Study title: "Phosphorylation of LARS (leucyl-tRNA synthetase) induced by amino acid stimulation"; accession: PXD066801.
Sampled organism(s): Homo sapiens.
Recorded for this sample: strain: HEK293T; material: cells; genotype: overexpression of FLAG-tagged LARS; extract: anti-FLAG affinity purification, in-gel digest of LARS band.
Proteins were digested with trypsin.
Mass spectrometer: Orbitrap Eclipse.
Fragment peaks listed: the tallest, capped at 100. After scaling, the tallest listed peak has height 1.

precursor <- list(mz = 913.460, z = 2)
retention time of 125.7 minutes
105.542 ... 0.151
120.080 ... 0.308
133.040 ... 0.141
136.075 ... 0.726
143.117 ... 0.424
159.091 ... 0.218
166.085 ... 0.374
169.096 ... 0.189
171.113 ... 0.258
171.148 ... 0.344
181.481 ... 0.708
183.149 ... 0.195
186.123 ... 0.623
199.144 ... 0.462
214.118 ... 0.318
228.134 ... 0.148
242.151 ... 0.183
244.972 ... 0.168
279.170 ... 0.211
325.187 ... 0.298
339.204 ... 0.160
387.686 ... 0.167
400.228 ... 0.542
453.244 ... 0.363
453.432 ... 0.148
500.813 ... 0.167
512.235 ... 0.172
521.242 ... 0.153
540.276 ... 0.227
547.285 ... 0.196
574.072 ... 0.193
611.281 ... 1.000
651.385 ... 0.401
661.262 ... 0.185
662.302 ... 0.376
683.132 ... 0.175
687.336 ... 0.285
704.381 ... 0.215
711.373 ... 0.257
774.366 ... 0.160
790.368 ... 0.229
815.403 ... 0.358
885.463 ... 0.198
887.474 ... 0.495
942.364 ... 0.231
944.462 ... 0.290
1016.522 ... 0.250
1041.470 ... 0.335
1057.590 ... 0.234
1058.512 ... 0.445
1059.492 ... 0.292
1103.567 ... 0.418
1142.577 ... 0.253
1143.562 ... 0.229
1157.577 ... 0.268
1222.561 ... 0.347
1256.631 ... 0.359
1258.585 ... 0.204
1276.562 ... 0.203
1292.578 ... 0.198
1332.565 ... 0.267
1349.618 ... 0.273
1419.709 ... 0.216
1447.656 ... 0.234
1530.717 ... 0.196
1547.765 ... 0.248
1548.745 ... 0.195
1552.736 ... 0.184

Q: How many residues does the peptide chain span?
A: 16 amino acid residues.

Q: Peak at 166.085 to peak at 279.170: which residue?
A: The interval measures 113.085 and matches leucine or isoleucine (L/I), residue mass 113.084.

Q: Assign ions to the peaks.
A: 136.075 imm Y, 199.144 b2, 651.385 b6, 166.085 y1, 453.244 PLNQ internal, 1256.631 b11, 171.148 a2, 120.080 imm F, 325.187 PLN internal, 1142.577 b10, 1547.765 b14, 540.276 PLNQS internal, 1419.709 b12, 279.170 y2, 1530.717 y13, 242.151 AGI internal

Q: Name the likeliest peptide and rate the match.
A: VVPLNQSFQENYAGIF
Chance of being right: 99%

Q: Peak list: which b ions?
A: b2, b6, b10, b11, b12 and b14.

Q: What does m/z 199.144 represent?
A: That peak, m/z 199.144, is b2: the first 2 residues (VV), charge 1+.